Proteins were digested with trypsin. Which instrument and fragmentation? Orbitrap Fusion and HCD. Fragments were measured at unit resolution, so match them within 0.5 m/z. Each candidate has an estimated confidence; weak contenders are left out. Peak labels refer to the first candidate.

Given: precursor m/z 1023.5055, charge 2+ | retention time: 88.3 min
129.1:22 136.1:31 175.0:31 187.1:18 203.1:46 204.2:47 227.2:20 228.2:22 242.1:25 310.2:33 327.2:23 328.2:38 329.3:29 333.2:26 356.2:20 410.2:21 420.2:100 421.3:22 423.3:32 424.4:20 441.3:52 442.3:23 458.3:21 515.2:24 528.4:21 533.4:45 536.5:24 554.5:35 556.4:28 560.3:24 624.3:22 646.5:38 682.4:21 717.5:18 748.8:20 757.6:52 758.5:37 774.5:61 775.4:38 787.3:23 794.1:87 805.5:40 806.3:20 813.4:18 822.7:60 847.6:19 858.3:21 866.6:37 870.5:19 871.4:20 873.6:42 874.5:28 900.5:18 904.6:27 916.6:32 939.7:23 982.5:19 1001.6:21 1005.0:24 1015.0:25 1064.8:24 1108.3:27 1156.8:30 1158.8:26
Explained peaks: y(1)-18 at 129.1, a(2) at 175.0, y(2)-17 at 187.1, b(2) at 203.1, y(2) at 204.2, y(3) at 333.2, y(4) at 420.2, y(4) M+1 at 421.3, y(5) at 533.4, y(6) at 646.5, y(7) at 717.5, y(8) at 774.5, y(8) M+1 at 775.4, y(16)^2 at 794.1, y(17)^2 at 822.7, y(9) at 873.6, y(9) M+1 at 874.5, y(10) at 1001.6
Suggested sequence: AMLSGPMGGDQQVGALISEGK (99%)
Modifications: none | Chemical formula: C85H144N24O30S2 | Precursor mass error: +2.1 ppm | Bonds covered: 12 of 20 | Precursor neutral mass: 2044.996 Da | Peptide ends: one end was not made by the enzyme